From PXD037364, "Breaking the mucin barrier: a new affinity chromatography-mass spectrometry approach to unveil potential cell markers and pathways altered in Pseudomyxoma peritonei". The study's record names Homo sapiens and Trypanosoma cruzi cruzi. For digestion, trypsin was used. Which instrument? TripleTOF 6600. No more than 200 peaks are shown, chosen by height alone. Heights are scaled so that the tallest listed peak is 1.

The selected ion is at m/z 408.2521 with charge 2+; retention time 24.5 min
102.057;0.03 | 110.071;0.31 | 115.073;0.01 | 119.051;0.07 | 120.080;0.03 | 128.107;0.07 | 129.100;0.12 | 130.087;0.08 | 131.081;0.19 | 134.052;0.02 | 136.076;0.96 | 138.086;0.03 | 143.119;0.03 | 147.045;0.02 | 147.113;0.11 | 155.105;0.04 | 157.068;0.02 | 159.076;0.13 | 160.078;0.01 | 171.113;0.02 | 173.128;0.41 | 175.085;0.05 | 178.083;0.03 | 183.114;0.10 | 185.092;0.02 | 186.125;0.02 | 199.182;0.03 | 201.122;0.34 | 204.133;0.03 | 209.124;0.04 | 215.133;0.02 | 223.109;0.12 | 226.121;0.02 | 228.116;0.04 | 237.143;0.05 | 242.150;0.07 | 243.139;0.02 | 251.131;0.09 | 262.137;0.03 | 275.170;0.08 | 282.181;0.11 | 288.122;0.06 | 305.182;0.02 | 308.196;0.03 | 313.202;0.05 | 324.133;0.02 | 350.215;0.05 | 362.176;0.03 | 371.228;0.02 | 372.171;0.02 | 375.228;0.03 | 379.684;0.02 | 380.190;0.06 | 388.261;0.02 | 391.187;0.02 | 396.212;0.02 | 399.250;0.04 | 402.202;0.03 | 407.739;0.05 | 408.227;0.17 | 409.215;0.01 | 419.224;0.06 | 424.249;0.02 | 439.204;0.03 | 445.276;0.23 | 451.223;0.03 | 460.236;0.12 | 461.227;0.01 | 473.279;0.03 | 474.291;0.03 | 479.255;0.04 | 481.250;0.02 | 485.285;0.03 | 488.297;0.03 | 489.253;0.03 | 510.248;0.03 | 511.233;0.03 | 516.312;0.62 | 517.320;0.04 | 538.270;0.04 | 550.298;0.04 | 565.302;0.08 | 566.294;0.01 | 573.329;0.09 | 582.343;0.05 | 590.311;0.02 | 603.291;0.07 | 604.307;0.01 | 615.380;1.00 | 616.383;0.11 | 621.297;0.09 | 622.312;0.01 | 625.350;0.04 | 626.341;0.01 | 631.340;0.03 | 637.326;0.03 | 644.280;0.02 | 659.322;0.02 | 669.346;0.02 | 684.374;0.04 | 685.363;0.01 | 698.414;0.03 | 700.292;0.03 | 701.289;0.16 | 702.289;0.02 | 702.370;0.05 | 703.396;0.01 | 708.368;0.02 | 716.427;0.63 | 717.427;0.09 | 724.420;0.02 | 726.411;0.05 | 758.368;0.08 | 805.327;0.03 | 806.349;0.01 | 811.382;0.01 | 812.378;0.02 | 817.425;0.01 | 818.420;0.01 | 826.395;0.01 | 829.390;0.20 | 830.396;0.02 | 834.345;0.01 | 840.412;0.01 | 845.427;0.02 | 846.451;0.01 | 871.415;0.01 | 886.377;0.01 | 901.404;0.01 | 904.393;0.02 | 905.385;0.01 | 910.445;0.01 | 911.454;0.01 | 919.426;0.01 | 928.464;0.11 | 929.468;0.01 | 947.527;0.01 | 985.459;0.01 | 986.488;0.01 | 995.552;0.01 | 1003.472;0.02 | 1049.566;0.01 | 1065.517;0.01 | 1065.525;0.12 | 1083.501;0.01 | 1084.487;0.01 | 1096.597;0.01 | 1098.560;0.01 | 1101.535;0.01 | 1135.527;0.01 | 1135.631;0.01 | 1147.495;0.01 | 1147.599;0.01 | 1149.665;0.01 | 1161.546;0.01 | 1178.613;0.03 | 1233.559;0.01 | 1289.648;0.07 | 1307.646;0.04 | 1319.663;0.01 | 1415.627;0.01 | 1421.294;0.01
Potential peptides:
1. VTVAGLAGK - 99%
Modified residues: none | Calculated mass: 814.4913 Da | Intensity explained: 43% | Taxon: Homo sapiens | Measured neutral mass: 814.490 Da | Order not shown by the fragments: G5-L6
Ion assignments: y1-H2O 129.100, y1-NH3 130.087, y1 147.113, internal-VA 171.113, a2 173.128, b2-H2O 183.114, b2 201.122, y2 204.133, internal-AGL 242.150, y3 275.170, b3-H2O 282.181, y7²⁺ 308.196, b4 371.228, p-H2O²⁺ 399.250, y5 445.276, y6 516.312, y6 M+1 517.320, y7 615.380, y7 M+1 616.383, y8-H2O 698.414, y8 716.427, y8 M+1 717.427